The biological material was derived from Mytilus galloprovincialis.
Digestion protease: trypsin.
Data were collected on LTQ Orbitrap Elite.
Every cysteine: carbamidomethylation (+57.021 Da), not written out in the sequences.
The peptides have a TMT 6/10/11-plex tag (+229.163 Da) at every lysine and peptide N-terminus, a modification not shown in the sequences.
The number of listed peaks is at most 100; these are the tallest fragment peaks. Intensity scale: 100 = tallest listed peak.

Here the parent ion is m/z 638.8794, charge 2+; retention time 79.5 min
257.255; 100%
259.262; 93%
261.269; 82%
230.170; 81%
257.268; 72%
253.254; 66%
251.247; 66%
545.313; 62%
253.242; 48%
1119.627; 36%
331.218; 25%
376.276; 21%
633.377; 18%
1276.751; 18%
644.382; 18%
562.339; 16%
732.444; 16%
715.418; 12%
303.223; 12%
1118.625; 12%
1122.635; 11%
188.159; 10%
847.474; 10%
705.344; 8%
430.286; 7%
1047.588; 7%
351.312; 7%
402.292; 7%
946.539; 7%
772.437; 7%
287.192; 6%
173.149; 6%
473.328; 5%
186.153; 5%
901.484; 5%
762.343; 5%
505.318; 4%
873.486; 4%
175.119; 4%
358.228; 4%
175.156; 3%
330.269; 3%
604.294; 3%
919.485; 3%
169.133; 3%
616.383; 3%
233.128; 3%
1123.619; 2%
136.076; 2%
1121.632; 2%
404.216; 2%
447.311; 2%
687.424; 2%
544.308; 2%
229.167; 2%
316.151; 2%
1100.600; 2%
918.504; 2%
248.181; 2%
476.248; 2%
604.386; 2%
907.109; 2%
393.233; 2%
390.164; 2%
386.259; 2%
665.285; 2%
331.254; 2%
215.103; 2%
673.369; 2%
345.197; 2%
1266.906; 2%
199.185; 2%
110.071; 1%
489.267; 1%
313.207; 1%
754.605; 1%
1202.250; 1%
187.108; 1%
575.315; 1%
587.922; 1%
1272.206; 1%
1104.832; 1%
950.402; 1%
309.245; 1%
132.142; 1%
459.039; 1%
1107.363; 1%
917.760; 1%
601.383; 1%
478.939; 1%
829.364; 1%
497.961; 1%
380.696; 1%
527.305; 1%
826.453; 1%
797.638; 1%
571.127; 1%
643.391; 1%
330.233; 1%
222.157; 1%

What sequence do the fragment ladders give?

The precursor sits at m/z 638.8794 with charge 2+, so the neutral mass is 1275.744 Da.

We read the y series from the C-terminus, starting from water plus a proton (19.018):
y1 376.276: +357.258 = K(+229.16)
y2 505.318: +129.042 = E
y3 562.339: +57.021 = G
y4 633.377: +71.038 = A
y5 732.444: +99.067 = V
y6 847.474: +115.030 = D
y7 946.539: +99.065 = V
Interval from the last y ion to the full peptide (MH+): 330.21 = T with the terminal +229.16

The b series is read from the N-terminus and starts from a proton (1.007):
b1 331.218: +330.211 = T with the terminal +229.16
b2 430.286: +99.068 = V
b3 545.313: +115.027 = D
b4 644.382: +99.069 = V
b5 715.418: +71.036 = A
b6 772.437: +57.019 = G
b7 901.484: +129.047 = E
MH+ less water exceeds the last b ion by 357.26, corresponding to K(+229.16)

The matching sequence is TVDVAGEK, which has a calculated mass of 1275.744 Da.

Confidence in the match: firm, 99%
Ion assignments: intact tag 230.170 | a1 303.223 | b1 331.218 | y1 376.276 | a2 402.292 | b2 430.286 | y2 505.318 | b3-H2O 527.305 | b3 545.313 | y3 562.339 | a4 616.383 | y4 633.377 | b4 644.382 | a5 687.424 | b5 715.418 | y5 732.444 | b6 772.437 | y6 847.474 | a7 873.486 | b7 901.484 | y7 946.539 | parent 1276.751